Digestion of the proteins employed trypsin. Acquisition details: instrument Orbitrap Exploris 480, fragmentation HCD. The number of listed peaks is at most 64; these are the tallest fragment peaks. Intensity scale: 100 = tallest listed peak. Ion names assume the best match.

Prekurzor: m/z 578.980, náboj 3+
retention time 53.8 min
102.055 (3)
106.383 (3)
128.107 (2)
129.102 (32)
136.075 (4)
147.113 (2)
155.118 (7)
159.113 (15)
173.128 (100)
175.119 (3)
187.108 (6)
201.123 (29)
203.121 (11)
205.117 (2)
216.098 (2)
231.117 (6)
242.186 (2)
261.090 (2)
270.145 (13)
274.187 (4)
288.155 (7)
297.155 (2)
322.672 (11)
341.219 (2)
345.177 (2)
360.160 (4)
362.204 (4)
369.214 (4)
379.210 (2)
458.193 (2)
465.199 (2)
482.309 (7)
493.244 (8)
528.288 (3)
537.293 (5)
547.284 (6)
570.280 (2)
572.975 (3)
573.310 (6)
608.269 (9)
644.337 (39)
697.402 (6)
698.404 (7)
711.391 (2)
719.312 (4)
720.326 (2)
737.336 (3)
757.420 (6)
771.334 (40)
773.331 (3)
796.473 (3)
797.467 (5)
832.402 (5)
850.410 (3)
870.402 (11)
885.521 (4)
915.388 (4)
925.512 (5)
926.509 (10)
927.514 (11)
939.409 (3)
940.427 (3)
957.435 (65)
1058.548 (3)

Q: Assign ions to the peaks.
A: 102.055 a1, 136.075 imm. Y, 175.119 y1, 274.187 y2, 297.155 b3-H2O, 322.672 y6++, 360.160 b6-H2O++, 379.210 y7++, 537.293 b9-H2O++, 547.284 y5, 572.975 parent-H2O+++, 573.310 parent-H2O+++ isotope, 644.337 y6, 719.312 b6-H2O, 737.336 b6, 757.420 y7, 832.402 b7-H2O, 850.410 b7, 885.521 y8

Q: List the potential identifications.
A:
1. EGKYC(+57.02)VIKLPSGEVR (confidence 99%)
Probably mixed in: SISVYDMNTK (2+), giving 147.113 y1, 201.123 b2, 288.155 b3, 362.204 y3, 493.244 y4, 608.269 y5, 771.334 y6, 870.402 y7, 957.435 y8